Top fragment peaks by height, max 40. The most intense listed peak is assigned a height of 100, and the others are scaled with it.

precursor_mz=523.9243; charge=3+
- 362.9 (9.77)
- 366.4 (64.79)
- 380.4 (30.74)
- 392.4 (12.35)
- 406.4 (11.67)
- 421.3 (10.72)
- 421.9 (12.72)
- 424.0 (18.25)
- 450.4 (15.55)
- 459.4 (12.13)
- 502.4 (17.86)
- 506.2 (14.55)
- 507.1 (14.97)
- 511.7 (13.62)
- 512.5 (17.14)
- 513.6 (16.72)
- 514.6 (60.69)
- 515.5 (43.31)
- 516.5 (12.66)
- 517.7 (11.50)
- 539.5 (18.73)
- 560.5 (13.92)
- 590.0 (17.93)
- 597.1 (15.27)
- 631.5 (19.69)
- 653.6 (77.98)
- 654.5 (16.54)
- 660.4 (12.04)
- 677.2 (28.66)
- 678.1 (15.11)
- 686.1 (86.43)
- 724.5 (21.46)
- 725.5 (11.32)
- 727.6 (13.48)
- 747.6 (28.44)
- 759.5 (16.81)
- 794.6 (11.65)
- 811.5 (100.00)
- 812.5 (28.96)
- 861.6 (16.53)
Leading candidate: AKPSM[+15.9949]EVSANFGTSK, 0.99
Modifications: oxidation on M5 | Formula: C66H108N18O24S | Error: +0.4 ppm | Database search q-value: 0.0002 | Neutral mass: 1568.751 Da
Labelled peaks:
811.5 y8
686.1 y13++
653.6 y6
366.4 b4-H2O
380.4 b7++
812.5 y8 isotope
724.5 y7
539.5 y5
424.0 b8++
590.0 b11++
759.5 b7
654.5 y6 isotope
392.4 y4
459.4 b9++
660.4 b6
406.4 y8++
794.6 y8-NH3
725.5 y7 isotope
362.9 y7++

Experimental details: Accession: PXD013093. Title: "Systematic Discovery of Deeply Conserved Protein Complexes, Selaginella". organism=Selaginella moellendorffii. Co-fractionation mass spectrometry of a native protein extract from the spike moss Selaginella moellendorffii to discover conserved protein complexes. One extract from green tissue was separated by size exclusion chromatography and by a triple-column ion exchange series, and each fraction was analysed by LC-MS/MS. Sample details: run type: fraction series; material: green tissue; extract: native protein extract, size exclusion chromatography; fraction: SEC fraction 03. Digest: trypsin. MS instrument: Orbitrap Fusion Lumos. Fragment masses are of low resolution, good to about 0.5 m/z.